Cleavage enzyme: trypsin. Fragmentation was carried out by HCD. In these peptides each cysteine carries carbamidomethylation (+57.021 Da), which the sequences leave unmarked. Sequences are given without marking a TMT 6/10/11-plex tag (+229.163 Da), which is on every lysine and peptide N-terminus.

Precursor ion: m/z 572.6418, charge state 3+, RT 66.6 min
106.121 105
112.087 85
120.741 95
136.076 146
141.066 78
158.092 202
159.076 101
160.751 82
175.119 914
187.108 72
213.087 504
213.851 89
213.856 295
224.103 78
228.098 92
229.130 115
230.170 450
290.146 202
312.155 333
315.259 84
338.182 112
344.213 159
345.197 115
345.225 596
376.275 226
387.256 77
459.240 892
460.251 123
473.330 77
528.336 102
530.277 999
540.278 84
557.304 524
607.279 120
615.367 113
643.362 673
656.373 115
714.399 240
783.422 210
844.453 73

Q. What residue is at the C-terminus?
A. Arginine, i.e. R.

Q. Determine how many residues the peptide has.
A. Its length is 15 residues.

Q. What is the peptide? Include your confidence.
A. NDALASASTVPDVAR (very strong)

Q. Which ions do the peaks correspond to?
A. 112.087 -> R-NH3 immonium, 141.066 -> int AS-H2O, 158.092 -> y1-NH3, 159.076 -> int AS, 175.119 -> y1, 213.087 -> int PD, 229.130 -> y2-NH3, 230.170 -> whole tag, 312.155 -> int VPD, 344.213 -> b1, 345.225 -> y3, 459.240 -> b2, 460.251 -> y4, 530.277 -> b3, 540.278 -> y5-NH3, 557.304 -> y5, 615.367 -> a4, 643.362 -> b4, 656.373 -> y6, 714.399 -> b5, 783.422 -> b6-H2O, 844.453 -> y8

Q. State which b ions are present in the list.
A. b1, b2, b3, b4 and b5.

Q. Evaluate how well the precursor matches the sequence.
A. Against the calculated m/z of 572.6424, the error is -1.0 ppm.

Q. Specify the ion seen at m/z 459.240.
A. m/z: 459.240 | Ion: b2 | Description: the first 2 residues (ND), charge 1+